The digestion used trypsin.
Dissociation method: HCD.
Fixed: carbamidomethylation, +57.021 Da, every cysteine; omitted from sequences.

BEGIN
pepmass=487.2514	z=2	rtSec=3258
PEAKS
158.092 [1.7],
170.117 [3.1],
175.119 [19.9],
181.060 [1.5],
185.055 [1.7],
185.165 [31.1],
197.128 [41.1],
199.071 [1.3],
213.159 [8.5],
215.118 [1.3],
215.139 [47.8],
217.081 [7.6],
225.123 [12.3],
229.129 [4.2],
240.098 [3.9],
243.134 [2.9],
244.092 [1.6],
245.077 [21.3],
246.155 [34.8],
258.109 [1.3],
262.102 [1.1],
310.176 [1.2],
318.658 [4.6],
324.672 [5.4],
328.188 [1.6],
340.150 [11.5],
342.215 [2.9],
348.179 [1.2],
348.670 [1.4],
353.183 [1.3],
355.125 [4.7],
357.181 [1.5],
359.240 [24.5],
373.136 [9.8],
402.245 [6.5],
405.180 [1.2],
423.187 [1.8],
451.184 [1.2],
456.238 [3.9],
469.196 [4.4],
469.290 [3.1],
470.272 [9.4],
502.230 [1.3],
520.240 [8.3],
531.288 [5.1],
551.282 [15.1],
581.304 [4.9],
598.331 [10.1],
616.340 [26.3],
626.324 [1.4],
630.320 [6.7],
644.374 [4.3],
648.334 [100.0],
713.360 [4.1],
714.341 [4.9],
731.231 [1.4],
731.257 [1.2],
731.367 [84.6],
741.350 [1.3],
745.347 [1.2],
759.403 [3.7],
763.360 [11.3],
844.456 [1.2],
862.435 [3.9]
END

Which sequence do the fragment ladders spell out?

Precursor at m/z 487.2514 and 2+, hence neutral mass 972.488 Da.

y fragments, read from the C-terminus, starting with one water and one proton (19.018):
y1 175.119: +156.101 = R
y2 246.155: +71.036 = A
y3 359.240: +113.085 = L/I
y5 616.340: +257.100 = a mass that would fit A + W, or C(+57.02) + P, or E + Q
y6 731.367: +115.027 = D
y7 844.456: +113.089 = L/I
Step from the last y ion to MH+: 129.04 = E

Together the steps give ELD[257.100 Da]LAR, with each open stretch written as its mass. Any L could be I.

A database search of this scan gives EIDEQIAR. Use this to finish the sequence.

257.100: EQ, 257.101 by calculation
Its calculated mass is 972.488 Da, and the precursor gives 972.488.

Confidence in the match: high
Marked peaks:
158.092 → y1-17
175.119 → y1
215.139 → a2
217.081 → int(DE-28)
225.123 → b2-18
229.129 → y2-17
240.098 → int(EQ-18)
243.134 → b2
245.077 → int(DE)
246.155 → y2
258.109 → int(EQ)
340.150 → b3-18
342.215 → y3-17
355.125 → int(DEQ-18)
357.181 → y6-18^2
359.240 → y3
373.136 → int(DEQ)
469.196 → b4-18
469.290 → y4-18
470.272 → y4-17
598.331 → y5-18
616.340 → y5
713.360 → y6-18
714.341 → y6-17
731.367 → y6
844.456 → y7